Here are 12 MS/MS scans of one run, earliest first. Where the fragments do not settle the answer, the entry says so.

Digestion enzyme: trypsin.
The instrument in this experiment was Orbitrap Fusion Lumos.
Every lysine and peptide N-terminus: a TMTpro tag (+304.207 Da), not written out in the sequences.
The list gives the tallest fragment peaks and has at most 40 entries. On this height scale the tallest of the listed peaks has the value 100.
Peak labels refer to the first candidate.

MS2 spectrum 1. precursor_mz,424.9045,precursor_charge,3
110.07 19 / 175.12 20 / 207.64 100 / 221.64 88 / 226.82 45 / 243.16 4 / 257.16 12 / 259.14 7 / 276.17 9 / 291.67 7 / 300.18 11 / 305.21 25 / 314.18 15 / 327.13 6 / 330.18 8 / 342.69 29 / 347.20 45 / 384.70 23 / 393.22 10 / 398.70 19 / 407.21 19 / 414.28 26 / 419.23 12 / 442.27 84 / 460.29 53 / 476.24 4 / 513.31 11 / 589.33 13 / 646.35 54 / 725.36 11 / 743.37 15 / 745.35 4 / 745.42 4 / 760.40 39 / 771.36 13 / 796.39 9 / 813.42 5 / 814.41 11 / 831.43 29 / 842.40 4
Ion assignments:
175.12: y1
276.17: y2
347.20: y3
460.29: y4
589.33: y5
646.35: y6
760.40: y7
831.43: y8
442.27: b1
221.64: b1(2+)
513.31: b2
257.16: b2(2+)
314.18: b3(2+)
342.69: b4(2+)
813.42: b5
407.21: b5(2+)
259.14: y2-NH3
330.18: y3-NH3
743.37: y7-NH3
814.41: y8-NH3
796.39: b5-NH3
398.70: b5-NH3(2+)
414.28: a1
419.23: parent-NH3(3+)
110.07: immonium H
305.21: intact tag
Peptide call: HANGEIATR - 0.99
Formula: C47[13C]7H90N16[15N]2O17; Error: +0.8 ppm; Explained intensity: 73%; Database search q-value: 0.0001; Observed mass: 1271.692 Da

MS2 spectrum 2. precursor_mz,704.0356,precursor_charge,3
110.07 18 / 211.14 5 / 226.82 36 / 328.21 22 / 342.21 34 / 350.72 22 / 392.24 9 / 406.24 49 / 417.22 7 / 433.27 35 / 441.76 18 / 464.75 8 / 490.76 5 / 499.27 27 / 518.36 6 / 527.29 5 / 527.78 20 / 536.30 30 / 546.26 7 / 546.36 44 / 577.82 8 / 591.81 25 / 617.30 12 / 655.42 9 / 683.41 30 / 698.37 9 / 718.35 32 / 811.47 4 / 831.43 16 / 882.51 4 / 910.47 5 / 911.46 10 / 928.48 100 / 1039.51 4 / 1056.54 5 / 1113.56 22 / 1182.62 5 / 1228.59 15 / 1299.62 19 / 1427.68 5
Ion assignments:
417.22: y3
546.26: y4
617.30: y5
718.35: y6
831.43: y7
928.48: y8
464.75: y8(2+)
1056.54: y9
1113.56: y10
1228.59: y11
1299.62: y12
1427.68: y13
433.27: b1
546.36: b2
683.41: b3
342.21: b3(2+)
811.47: b4
406.24: b4(2+)
882.51: b5
441.76: b5(2+)
499.27: b6(2+)
527.78: b7(2+)
1182.62: b8
591.81: b8(2+)
910.47: y8-H2O
1039.51: y9-NH3
490.76: b6-NH3(2+)
518.36: a2
655.42: a3
698.37: parent-NH3(3+)
211.14: PL internal
110.07: immonium H
Peptide call: QIHQADGQPLTAEQNR - 0.99
Formula: C82[13C]7H145N27[15N]2O30; Error: -1.8 ppm; Explained intensity: 81%; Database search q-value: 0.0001; Observed mass: 2109.085 Da

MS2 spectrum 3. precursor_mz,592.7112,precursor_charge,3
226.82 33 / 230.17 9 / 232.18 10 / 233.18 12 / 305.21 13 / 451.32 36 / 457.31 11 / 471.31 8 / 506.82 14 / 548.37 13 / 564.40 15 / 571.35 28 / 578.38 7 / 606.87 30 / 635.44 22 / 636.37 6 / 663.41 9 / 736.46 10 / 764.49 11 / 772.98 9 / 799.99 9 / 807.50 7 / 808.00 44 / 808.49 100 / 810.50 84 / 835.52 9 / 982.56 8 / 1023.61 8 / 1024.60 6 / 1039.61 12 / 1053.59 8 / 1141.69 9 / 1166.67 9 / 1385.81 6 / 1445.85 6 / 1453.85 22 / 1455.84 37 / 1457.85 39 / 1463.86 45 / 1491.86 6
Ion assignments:
451.32: y1
564.40: y2
635.44: y3
764.49: y4
835.52: y5
1039.61: y7
471.31: b3(2+)
506.82: b4(2+)
1141.69: b5
571.35: b5(2+)
606.87: b6(2+)
663.41: b7(2+)
305.21: intact tag
Peptide call: KGFAEAIK - 0.99
Formula: C64[13C]21H141N13[15N]6O20; Error: -0.5 ppm; Explained intensity: 28%; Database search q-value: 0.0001; Observed mass: 1775.112 Da

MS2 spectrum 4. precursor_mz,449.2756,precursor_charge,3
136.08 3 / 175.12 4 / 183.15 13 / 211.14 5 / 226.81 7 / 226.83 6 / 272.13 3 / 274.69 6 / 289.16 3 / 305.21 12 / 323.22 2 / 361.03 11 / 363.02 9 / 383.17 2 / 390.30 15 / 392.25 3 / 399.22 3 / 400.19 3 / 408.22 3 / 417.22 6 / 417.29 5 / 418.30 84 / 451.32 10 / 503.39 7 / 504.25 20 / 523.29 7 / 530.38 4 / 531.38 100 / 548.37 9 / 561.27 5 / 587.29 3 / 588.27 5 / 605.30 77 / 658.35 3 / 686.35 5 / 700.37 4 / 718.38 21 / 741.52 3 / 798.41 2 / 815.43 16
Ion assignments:
175.12: y1
289.16: y2
417.22: y3
504.25: y4
605.30: y5
718.38: y6
815.43: y7
408.22: y7(2+)
418.30: b1
531.38: b2
741.52: b4
272.13: y2-NH3
400.19: y3-NH3
587.29: y5-H2O
588.27: y5-NH3
700.37: y6-H2O
798.41: y7-NH3
399.22: y7-H2O(2+)
390.30: a1
503.39: a2
183.15: IP-CO internal
211.14: IP internal
305.21: intact tag
Peptide call: LIPITSQNR - 0.99
Formula: C53[13C]7H105N15[15N]2O17; Error: -0.0 ppm; Explained intensity: 81%; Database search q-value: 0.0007; Observed mass: 1344.805 Da

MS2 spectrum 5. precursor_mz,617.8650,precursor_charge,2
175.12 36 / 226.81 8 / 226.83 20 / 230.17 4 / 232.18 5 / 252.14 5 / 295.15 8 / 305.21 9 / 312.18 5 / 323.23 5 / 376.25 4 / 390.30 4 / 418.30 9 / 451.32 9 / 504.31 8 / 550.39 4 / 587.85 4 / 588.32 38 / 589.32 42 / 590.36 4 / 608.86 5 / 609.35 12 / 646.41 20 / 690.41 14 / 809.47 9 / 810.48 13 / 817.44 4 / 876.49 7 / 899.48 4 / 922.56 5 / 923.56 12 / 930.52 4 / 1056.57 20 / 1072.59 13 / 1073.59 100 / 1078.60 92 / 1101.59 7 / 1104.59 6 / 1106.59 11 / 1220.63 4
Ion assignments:
175.12: y1
690.41: b4
876.49: b5
608.86: parent-H2O(2+)
609.35: parent-NH3(2+)
305.21: intact tag
Peptide call: GLNTWLAR - 0.75 / LLDYLHR picked at isotope +1 - 0.10
The fragments do not clearly separate these candidates.
Observed mass: 1233.715 Da

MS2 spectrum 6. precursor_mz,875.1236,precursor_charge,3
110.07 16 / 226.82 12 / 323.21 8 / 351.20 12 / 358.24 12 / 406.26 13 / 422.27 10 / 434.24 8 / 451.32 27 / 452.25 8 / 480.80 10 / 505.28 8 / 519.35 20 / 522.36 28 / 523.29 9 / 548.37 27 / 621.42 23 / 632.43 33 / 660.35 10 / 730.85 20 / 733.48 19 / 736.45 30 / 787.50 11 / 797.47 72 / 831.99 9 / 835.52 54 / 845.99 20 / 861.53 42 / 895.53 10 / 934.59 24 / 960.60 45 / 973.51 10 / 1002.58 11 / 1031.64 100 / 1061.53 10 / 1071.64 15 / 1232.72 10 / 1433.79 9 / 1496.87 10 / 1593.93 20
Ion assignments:
451.32: y1
548.37: y2
787.50: y5
1061.53: b6
730.85: b9(2+)
110.07: immonium H
Peptide call: YAFNFNHFDYVNPAAPK - 0.90
Formula: C113[13C]14H177N25[15N]4O31; Error: -1.0 ppm; Explained intensity: 13%; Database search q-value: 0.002; Observed mass: 2622.349 Da
Likely also present: TLLTQVAPPGVTAHVVDVAK (3+, m/z 875.53): b2 519.35, y2 522.36, y3 621.42, b3 632.43, b4 733.48, y4 736.45, y5 835.52, b5 861.53, y6 934.59, b6 960.60, b7 1031.64, y7 1071.64, y12 1496.87, y13 1593.93

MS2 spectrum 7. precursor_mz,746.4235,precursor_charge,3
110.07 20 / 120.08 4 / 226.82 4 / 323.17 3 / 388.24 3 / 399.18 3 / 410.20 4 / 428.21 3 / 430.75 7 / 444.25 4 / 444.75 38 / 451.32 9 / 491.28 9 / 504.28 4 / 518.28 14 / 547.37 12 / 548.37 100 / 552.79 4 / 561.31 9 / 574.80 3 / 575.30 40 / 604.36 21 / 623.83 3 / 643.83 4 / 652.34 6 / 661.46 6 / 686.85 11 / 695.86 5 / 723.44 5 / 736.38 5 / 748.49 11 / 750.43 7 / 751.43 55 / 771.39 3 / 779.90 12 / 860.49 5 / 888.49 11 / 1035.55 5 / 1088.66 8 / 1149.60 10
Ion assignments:
451.32: y1
548.37: y2
661.46: y3
748.49: y4
1088.66: y8
491.28: b2
604.36: b3
751.43: b4
888.49: b5
444.75: b5(2+)
1035.55: b6
518.28: b6(2+)
1149.60: b7
575.30: b7(2+)
623.83: b8(2+)
652.34: b9(2+)
695.86: b10(2+)
643.83: b9-NH3(2+)
686.85: b10-H2O(2+)
736.38: b11-H2O(2+)
779.90: b12-H2O(2+)
723.44: a4
860.49: a5
399.18: HFN internal
428.21: PGSVS internal
110.07: immonium H
120.08: immonium F
Peptide call: GEIFHFNPGSVSIPK - 0.99
Formula: C92[13C]14H163N21[15N]4O27; Error: -0.7 ppm; Explained intensity: 86%; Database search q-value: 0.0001; Observed mass: 2236.249 Da

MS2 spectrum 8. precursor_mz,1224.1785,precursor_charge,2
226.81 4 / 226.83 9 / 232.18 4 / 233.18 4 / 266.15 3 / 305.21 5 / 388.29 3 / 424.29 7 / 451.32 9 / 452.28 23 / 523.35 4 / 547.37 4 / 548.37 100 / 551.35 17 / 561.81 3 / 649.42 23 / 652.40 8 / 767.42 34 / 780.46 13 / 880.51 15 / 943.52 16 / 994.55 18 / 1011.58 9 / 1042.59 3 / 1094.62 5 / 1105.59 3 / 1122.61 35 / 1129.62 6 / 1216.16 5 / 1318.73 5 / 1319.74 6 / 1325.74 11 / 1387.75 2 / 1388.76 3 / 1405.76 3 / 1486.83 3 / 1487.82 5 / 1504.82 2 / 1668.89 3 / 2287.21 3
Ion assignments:
451.32: y1
548.37: y2
649.42: y3
780.46: y4
943.52: y5
1042.59: y6
1129.62: y7
1325.74: y9
452.28: b1
551.35: b2
652.40: b3
767.42: b4
880.51: b5
994.55: b6
1122.61: b7
1318.73: b9
1405.76: b10
1504.82: b11
1105.59: b7-NH3
1387.75: b10-H2O
1486.83: b11-H2O
424.29: a1
523.35: a2
305.21: intact tag
1319.74: b9 13C
1388.76: b10-H2O 13C
Peptide call: FVTDLNQPVSVYMTPK - 0.99
Formula: C100[13C]14H181N21[15N]4O31S; Error: -0.1 ppm; Explained intensity: 85%; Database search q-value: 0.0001; Observed mass: 2446.342 Da

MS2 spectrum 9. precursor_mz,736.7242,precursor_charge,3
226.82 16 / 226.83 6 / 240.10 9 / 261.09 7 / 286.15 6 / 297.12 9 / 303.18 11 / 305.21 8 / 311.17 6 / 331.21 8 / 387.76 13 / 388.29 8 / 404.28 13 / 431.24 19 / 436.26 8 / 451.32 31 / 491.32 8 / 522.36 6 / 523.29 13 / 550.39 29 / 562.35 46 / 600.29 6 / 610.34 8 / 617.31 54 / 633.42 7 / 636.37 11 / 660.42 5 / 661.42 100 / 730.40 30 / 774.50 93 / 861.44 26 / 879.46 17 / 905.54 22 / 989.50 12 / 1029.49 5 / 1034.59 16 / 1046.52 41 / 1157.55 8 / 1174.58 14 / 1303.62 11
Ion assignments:
303.18: y2
431.24: y3
617.31: y4
730.40: y5
861.44: y6
989.50: y7
1046.52: y8
1174.58: y9
1303.62: y10
404.28: b1
491.32: b2
562.35: b3
661.42: b4
774.50: b5
905.54: b6
1034.59: b7
286.15: y2-NH3
600.29: y4-NH3
1029.49: y8-NH3
1157.55: y9-NH3
633.42: a4
261.09: ME internal
305.21: intact tag
Peptide call: VSAVLMEQGQMIWQQR - 0.99
Formula: C90[13C]7H159N25[15N]2O27S2; Error: -0.4 ppm; Explained intensity: 73%; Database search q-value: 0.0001; Observed mass: 2207.151 Da

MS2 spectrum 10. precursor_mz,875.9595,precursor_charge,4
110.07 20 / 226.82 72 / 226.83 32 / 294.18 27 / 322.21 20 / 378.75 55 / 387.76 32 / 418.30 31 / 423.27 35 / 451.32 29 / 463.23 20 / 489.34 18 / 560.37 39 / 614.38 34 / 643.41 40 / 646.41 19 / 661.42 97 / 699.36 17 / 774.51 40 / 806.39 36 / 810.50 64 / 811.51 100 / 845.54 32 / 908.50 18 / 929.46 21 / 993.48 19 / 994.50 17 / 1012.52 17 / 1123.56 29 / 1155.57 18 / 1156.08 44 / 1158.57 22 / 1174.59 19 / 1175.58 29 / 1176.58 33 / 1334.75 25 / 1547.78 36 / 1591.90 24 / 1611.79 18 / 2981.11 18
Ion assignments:
1611.79: y15
806.39: y15(2+)
1155.57: y21(2+)
418.30: b1
489.34: b2
560.37: b3
661.42: b4
774.51: b5
845.54: b6
929.46: y9-CH4SO
1547.78: y15-CH4SO
1123.56: y21-CH4SO(2+)
643.41: b4-H2O
463.23: PAFF internal
699.36: PAFFVH internal
110.07: immonium H
1156.08: y21(2+) 13C
Peptide call: IAATLASTGTPAFFVHPAEALHGDLGM(ox)IESR - 0.90
Formula: C150[13C]7H247N39[15N]2O47S; Error: -0.2 ppm; Explained intensity: 42%; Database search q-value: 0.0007; Observed mass: 3499.809 Da

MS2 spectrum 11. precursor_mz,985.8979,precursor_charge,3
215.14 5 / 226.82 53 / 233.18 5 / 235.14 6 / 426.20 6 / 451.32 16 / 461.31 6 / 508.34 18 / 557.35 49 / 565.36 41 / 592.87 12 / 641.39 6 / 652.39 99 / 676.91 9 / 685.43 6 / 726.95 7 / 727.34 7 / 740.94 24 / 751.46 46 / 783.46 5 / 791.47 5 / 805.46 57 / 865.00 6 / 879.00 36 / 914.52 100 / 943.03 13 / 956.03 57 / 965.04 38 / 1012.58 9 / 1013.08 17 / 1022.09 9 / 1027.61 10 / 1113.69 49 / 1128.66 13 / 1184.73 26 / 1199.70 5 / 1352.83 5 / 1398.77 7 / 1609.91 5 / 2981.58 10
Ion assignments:
451.32: y1
508.34: y2
565.36: y3
652.39: y4
751.46: y5
914.52: y6
1027.61: y7
1128.66: y8
1199.70: y9
461.31: b1
1113.69: b7
557.35: b7(2+)
1184.73: b8
592.87: b8(2+)
641.39: b9(2+)
1352.83: b10
676.91: b10(2+)
740.94: b11(2+)
1609.91: b12
805.46: b12(2+)
879.00: b13(2+)
965.04: b15(2+)
956.03: b15-H2O(2+)
1012.58: b16-H2O(2+)
1013.08: b16-NH3(2+)
215.14: TI internal
426.20: PAQE internal
Peptide call: RLPTIIDAPAQEFATIYVSGGK - 0.99
Formula: C123[13C]14H221N29[15N]4O38; Error: -0.3 ppm; Explained intensity: 85%; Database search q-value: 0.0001; Observed mass: 2954.672 Da

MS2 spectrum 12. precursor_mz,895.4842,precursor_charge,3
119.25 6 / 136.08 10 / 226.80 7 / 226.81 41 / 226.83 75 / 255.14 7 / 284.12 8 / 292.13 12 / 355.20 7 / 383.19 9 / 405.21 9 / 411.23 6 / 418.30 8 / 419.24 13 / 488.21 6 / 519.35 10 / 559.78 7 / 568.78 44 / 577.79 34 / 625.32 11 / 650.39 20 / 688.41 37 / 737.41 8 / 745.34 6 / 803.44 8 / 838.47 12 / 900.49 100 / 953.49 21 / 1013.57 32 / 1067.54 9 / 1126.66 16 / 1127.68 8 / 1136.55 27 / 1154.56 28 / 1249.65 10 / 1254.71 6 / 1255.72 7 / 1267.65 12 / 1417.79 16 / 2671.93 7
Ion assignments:
419.24: y3
688.41: y6
803.44: y7
900.49: y8
1013.57: y9
1126.66: y10
1254.71: y11
1417.79: y12
418.30: b1
519.35: b2
650.39: b3
737.41: b4
838.47: b5
953.49: b6
1067.54: b7
1154.56: b8
1267.65: b9
255.14: y2-NH3
1136.55: b8-H2O
1249.65: b9-H2O
284.12: PDA internal
292.13: YQ internal
383.19: PDAV internal
405.21: IYQ internal
136.08: immonium Y
Peptide call: LTMSTDNSIYQLLPDAVVFPR - 0.99
Formula: C115[13C]7H195N27[15N]2O36S; Error: +3.4 ppm; Explained intensity: 62%; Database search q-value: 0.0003; Observed mass: 2683.431 Da